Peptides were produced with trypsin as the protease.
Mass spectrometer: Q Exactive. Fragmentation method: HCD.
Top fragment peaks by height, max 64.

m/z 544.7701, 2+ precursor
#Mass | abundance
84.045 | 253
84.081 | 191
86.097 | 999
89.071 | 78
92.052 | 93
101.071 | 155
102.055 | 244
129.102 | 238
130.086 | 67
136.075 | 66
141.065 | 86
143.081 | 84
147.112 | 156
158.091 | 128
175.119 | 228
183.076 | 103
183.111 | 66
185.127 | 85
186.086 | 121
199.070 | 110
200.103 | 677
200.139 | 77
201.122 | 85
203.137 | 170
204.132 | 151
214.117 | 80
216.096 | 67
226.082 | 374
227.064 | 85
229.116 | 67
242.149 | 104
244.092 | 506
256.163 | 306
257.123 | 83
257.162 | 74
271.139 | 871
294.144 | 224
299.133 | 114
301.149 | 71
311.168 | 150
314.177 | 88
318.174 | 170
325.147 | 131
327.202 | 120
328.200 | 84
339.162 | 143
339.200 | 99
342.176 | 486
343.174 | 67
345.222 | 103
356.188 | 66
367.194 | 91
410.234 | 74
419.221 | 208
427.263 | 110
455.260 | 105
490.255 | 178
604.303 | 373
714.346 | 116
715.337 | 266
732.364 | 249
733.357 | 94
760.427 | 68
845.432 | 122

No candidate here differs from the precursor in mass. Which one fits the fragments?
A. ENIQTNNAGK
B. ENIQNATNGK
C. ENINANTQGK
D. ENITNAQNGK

B, that is, ENIQNATNGK. The matched b and y ions number 6 for A, 9 for B, 5 for C and 6 for D.

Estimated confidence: almost certain
Assigned peaks: immonium E-H2O at 84.045; immonium K-NH3 at 84.081; immonium L/I at 86.097; immonium Q at 101.071; a(1) at 102.055; y(1)-H2O at 129.102; y(1)-NH3 at 130.086; y(1) at 147.112; internal-NA-CO at 158.091; internal-NA at 186.086; y(2) at 204.132; a(2) at 216.096; b(2)-H2O at 226.082; b(2)-NH3 at 227.064; internal-IQ at 242.149; b(2) at 244.092; y(6)-NH3++ at 294.144; y(3)-NH3 at 301.149; y(3) at 318.174; b(3)-H2O at 339.162; internal-NIQ at 356.188; y(4) at 419.221; y(5) at 490.255; y(6) at 604.303; y(7)-H2O at 714.346; y(7)-NH3 at 715.337; y(7) at 732.364; y(8) at 845.432